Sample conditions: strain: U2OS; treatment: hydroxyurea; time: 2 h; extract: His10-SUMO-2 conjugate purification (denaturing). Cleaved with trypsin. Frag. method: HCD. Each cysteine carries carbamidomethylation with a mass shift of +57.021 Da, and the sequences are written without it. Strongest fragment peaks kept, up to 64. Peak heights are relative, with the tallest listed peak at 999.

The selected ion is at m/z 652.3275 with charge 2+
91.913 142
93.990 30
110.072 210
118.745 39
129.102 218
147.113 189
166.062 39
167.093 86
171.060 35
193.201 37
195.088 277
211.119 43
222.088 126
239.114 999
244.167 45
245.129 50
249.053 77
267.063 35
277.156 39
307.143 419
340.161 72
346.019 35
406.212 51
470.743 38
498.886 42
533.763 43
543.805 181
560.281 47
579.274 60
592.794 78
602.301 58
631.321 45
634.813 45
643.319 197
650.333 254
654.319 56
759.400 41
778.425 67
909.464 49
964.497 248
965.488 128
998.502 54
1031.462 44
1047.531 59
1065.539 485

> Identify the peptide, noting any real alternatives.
{"THTGEKPFVCK": "99%"}

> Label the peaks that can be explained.
immonium H at 110.07, y(1)-H2O at 129.10, y(1) at 147.11, a(2) at 211.12, b(2) at 239.11, int(PF) at 245.13, y(2) at 307.14, b(3) at 340.16, y(3) at 406.21, b(10)²⁺ at 579.27, y(10)-H2O²⁺ at 592.79, prec-H2O²⁺ at 643.32, y(5) at 650.33, b(6) at 654.32, y(6) at 778.43, y(8) at 964.50, y(9)-H2O at 1047.53, y(9) at 1065.54

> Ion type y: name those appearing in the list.
y1, y2, y3, y5, y6, y8 and y9.

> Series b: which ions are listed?
b2, b3, b6 and b10.